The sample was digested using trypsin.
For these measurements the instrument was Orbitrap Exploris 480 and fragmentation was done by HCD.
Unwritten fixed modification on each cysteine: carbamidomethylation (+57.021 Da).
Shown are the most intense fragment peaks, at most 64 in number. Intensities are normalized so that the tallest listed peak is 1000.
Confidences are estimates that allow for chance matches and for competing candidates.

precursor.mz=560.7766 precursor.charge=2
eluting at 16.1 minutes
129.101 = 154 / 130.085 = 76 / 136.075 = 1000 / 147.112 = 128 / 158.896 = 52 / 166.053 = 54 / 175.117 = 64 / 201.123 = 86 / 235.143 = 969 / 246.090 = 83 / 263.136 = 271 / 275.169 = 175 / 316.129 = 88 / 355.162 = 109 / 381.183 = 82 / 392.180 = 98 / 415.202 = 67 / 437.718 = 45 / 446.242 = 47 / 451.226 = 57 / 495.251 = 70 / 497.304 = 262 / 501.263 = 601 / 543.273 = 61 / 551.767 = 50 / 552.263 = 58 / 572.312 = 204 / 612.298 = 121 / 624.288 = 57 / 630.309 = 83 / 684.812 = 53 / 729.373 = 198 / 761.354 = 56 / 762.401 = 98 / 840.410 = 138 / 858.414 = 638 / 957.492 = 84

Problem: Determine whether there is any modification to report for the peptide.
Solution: No modification to report.

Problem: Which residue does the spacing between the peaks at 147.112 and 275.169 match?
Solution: The residue matching the gap of 128.057 is glutamine (Q), residue mass 128.059.

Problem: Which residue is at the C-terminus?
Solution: Lysine, symbol K.

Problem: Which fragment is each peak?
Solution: 147.112 is y1 +K, 275.169 is y2 +Q, 501.263 is y4 +PE, 630.309 is y5 +E, 729.373 is y6 +V, 858.414 is y7 +E, 957.492 is y8 +V, 263.136 is b2 +YV, 392.180 is b3 +E, 129.101 is y1-H2O, 130.085 is y1-NH3, 612.298 is y5-H2O, 840.410 is y7-H2O, 235.143 is a2, 551.767 is precursor-H2O++, 552.263 is precursor-NH3++, 136.075 is Imm-Y

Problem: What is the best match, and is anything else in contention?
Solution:
#1 YVEVEPEQK	99%

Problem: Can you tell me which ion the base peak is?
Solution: That peak, m/z 136.075, is Imm-Y: the immonium ion of tyrosine.